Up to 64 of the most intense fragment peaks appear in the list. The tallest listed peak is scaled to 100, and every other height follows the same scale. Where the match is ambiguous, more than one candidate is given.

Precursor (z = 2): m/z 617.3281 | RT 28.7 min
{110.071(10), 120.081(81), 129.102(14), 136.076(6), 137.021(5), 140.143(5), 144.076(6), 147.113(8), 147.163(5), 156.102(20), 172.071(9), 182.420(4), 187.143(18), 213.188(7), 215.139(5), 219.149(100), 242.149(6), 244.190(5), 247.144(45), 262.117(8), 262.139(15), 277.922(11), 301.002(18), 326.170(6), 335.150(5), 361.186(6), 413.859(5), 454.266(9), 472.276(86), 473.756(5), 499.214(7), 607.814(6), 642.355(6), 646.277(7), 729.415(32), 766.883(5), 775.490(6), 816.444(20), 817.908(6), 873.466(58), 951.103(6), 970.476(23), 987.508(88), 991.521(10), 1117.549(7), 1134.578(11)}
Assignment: VFNGSGK(lac)PIDK
Estimated confidence: probable, 90%
Mods: lactylation on K7 | Chemical formula: C55H88N14O18 | Calculated mass: 1232.6401 Da | Precursor mass error: +1.3 ppm | Intensity explained: 76% | Backbone bonds with an ion: 8 of 10 | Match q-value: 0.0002 | Order not fixed by the main ion series: G6-K7, P8-I9
Fragment annotation: y1 at 147.113, y2 at 262.139, y4 at 472.276, y6 at 729.415, y7 at 816.444, y8 at 873.466, y9 at 987.508, y10 at 1134.578, b2 at 247.144, b3 at 361.186, y1-18 at 129.102, y4-18 at 454.266, y9-17 at 970.476, y10-17 at 1117.549, a2 at 219.149, NG-28 internal at 144.076, NG internal at 172.071, FN internal at 262.117, PID internal at 326.170, imm F at 120.081

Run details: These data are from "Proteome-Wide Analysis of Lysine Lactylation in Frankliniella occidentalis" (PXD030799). The sample was obtained from Frankliniella sp. BIOUG14947-G11. Experimental condition: material: whole insect; extract: anti-lactyllysine immunoaffinity enrichment. Enzyme: trypsin. How were the spectra acquired? On Q Exactive HF, using HCD.